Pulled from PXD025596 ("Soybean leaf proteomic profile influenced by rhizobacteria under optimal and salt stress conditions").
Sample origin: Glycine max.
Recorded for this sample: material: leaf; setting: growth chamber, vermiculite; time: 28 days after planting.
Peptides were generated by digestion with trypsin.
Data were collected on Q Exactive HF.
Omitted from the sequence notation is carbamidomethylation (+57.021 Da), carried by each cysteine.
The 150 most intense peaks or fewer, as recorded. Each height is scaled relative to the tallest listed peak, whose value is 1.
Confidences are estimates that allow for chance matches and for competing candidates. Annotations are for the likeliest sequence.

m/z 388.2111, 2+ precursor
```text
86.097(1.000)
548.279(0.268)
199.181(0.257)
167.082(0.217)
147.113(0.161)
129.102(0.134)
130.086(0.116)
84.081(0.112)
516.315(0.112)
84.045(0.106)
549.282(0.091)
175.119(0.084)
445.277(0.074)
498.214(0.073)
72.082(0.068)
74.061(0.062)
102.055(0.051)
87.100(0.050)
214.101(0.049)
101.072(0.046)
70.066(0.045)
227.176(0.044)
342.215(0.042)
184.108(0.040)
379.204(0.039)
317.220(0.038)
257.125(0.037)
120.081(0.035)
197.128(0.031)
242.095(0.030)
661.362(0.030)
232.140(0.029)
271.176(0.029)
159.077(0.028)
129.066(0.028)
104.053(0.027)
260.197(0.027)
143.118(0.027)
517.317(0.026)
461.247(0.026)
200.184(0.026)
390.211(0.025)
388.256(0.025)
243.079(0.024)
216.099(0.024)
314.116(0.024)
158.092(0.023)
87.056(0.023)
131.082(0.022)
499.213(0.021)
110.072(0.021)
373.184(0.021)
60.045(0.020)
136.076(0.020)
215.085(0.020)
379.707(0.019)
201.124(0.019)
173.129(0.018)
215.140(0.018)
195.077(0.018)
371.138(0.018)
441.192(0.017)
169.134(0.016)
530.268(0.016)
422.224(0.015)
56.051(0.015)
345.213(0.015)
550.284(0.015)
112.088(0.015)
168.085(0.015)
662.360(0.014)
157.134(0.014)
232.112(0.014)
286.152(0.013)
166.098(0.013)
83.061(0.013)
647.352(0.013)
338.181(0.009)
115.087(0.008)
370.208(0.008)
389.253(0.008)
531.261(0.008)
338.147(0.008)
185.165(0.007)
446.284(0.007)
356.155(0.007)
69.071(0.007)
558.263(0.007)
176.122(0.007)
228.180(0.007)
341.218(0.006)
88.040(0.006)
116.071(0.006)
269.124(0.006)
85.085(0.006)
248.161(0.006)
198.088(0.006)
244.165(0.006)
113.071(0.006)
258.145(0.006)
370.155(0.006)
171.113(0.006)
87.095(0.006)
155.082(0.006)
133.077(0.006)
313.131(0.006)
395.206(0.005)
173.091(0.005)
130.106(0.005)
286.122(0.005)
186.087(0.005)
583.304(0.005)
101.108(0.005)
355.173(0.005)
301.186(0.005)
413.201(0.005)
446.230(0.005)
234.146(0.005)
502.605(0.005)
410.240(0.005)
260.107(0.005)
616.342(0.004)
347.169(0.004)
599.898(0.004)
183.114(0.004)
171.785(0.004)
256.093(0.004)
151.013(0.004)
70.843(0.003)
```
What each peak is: 147.113 = y1 +K; 260.197 = y2 +I; 317.220 = y3 +G; 445.277 = y5 +GA; 516.315 = y6 +A; 647.352 = y7 +M; 260.107 = b2 +QM; 129.102 = y1-H2O; 130.086 = y1-NH3; 242.095 = b2-H2O; 243.079 = b2-NH3; 313.131 = b3-H2O; 314.116 = b3-NH3; 370.155 = b4-H2O; 371.138 = b4-NH3; 441.192 = b5-H2O; 498.214 = b6-H2O; 101.072 = a1; 232.112 = a2; 379.204 = precursor-H2O 2+; 129.066 = int(AG); 143.118 = int(GI-CO); 171.113 = int(GI); 186.087 = int(GAG); 257.125 = int(AGAG); 84.045 = Q-NH3 immonium; 84.081 = K-NH3 immonium; 86.097 = L/I immonium; 101.108 = K immonium; 104.053 = M immonium; 85.085 = K-NH3 immonium isotope; 87.100 = L/I immonium isotope; 130.106 = y1-H2O isotope; 379.707 = precursor-H2O 2+ isotope; 446.284 = y5 isotope; 499.213 = b6-H2O isotope; 517.317 = y6 isotope
Putative peptide: QMAGAGIK [0.99]
Intensity explained: 52%
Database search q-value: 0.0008
Protein: 5-methyltetrahydropteroyltriglutamate--homocysteine S-methyltransferase (LOC100802039, A0A0R4J5Z8)
Position in protein: 48-55
Taxon: Glycine max
Measured neutral mass: 774.408 Da
Residues the ladder does not order: G4-A5